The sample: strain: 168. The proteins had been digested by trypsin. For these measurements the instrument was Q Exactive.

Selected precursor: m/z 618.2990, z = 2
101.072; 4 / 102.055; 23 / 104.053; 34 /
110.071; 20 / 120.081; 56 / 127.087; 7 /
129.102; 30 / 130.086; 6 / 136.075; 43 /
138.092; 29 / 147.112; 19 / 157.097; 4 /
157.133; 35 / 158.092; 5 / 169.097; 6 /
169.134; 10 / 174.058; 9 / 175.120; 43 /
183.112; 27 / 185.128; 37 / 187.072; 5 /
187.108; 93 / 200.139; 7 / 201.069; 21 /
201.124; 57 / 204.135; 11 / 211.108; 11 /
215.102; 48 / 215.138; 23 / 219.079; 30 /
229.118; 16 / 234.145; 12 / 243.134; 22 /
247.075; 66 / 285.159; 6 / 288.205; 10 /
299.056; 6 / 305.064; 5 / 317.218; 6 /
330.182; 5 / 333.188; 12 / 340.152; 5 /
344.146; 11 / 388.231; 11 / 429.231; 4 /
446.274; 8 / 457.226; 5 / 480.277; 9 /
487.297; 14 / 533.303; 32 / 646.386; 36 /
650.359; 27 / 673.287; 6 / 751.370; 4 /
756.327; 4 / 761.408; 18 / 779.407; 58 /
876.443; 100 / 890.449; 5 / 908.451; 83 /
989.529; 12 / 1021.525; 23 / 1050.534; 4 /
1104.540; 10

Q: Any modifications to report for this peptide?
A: Yes. On the peptide: deamidation on N4.

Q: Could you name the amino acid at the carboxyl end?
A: Arginine [R].

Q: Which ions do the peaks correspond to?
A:
876.443,y8
247.075,b2
175.120,y1
646.386,y6
104.053,imm(M)
533.303,y5
219.079,a2
761.408,y7
333.188,y3
989.529,y9
344.146,internal-DIN[Deamidated]
1104.540,y10
446.274,y4
457.226,internal-IN[Deamidated]DI
158.092,y1-NH3
429.231,internal-DISI

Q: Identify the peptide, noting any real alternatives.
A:
1) MDIN[Deamidated]DISITGR	0.99